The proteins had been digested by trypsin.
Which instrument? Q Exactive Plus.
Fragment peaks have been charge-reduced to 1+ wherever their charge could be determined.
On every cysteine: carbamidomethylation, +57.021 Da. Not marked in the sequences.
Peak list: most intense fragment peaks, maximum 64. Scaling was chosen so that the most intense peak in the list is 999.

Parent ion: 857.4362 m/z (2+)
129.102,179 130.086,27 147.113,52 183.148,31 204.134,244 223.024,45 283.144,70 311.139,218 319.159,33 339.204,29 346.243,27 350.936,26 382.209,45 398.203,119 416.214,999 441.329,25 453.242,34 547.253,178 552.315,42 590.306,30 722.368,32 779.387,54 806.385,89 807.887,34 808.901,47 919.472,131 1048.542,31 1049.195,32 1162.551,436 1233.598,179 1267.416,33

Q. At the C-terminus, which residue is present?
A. K = lysine.

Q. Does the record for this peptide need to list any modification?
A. The answer is no.

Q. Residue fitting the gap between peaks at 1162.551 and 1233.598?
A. The distance between the peaks is 71.047, which fits the residue mass of alanine (A), 71.037.

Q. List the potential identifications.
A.
* VGGGPLANELSEDEAKK (0.99)

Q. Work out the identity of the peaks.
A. 147.113: y1; 346.243: y3; 590.306: y5; 806.385: y7; 919.472: y8; 1162.551: y10; 1233.598: y11; 722.368: y13^2+; 779.387: y15^2+; 807.887: y16^2+; 552.315: b7; 130.086: y1-17; 129.102: a2; 339.204: GPLA internal

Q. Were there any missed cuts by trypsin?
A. Missed sites: 1, after K16.

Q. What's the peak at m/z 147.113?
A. The identity of the m/z 147.113 peak is y1: the last residue (K), charge 1+.